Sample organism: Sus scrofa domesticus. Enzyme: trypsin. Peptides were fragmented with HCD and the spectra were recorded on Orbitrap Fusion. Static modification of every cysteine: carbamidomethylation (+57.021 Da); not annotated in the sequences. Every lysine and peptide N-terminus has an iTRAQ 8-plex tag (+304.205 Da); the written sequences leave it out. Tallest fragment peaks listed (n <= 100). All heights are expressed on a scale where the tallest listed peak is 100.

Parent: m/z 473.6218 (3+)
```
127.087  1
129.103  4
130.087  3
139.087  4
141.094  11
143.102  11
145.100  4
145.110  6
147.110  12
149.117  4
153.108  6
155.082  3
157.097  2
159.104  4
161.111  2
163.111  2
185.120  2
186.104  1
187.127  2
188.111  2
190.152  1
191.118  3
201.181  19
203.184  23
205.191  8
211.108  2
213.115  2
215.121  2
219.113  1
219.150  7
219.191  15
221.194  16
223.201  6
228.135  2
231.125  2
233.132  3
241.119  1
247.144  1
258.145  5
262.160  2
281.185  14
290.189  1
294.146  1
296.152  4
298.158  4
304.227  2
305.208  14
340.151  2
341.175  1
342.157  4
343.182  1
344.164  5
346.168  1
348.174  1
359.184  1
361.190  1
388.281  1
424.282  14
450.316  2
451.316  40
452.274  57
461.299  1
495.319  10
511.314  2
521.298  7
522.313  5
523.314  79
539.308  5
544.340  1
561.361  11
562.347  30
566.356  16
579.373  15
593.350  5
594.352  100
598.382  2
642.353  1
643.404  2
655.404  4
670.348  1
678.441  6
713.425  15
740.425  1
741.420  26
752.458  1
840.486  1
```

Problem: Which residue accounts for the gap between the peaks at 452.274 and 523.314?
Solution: The gap amounts to 71.040; the matching residue is alanine (A) at residue mass 71.037.

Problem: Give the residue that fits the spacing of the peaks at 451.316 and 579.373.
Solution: The separation is 128.057, consistent with glutamine (Q) at residue mass 128.059.

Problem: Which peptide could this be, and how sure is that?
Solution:
#1 FAAFVQK (very high)

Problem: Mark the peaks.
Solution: 191.118 is int(AF-CO), 219.113 is int(AF), 228.135 is int(VQ), 247.144 is int(FV), 290.189 is y2^2+, 305.208 is tag ion, 424.282 is a1, 451.316 is y1, 452.274 is b1, 495.319 is a2, 523.314 is b2, 561.361 is y2-H2O, 562.347 is y2-NH3, 566.356 is a3, 579.373 is y2, 594.352 is b3, 678.441 is y3, 713.425 is a4, 741.420 is b4, 840.486 is b5